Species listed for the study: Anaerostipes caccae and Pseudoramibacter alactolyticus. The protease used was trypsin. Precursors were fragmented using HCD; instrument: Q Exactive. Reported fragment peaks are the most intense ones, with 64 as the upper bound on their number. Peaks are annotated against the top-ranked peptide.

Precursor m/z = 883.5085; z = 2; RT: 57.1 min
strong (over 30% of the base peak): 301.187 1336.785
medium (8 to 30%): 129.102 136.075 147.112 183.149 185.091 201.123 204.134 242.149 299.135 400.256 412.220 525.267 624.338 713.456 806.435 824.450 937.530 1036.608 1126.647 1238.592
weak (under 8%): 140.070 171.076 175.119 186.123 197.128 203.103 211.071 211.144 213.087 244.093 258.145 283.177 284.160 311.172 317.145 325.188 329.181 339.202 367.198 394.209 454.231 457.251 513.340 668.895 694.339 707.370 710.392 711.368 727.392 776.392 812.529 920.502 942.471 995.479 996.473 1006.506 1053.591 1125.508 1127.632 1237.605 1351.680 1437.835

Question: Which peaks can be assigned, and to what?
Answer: 147.112: y1 | 204.134: y2 | 301.187: y3 | 400.256: y4 | 513.340: y5 | 713.456: y7 | 812.529: y8 | 1126.647: y11 | 1336.785: y13 | 668.895: y13^2+ | 1437.835: y14 | 242.149: b3 | 329.181: b4 | 129.102: y1-18 | 186.123: y2-18 | 283.177: y3-18 | 284.160: y3-17 | 311.172: b4-18 | 412.220: b5-18 | 183.149: int PI-28 | 197.128: int VP | 201.123: int LS | 211.144: int PI | 244.093: int NE | 258.145: int AVS | 325.188: int PIN | 454.231: int PINE | 525.267: int PINEA | 624.338: int PINEAV

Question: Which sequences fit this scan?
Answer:
1) GALSTPINEAVSIIVPGK (confidence 99%)

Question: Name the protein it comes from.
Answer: Beta sliding clamp (dnaN, E6MIM8, Pseudoramibacter alactolyticus), residues 181 to 198.

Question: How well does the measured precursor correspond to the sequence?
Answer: theoretical_mz=883.5066; error=+2.2 ppm.

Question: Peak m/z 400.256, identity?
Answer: Peak at m/z 400.256, assigned y4: the last 4 residues (VPGK), charge 1+.

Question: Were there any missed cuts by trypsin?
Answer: It has none.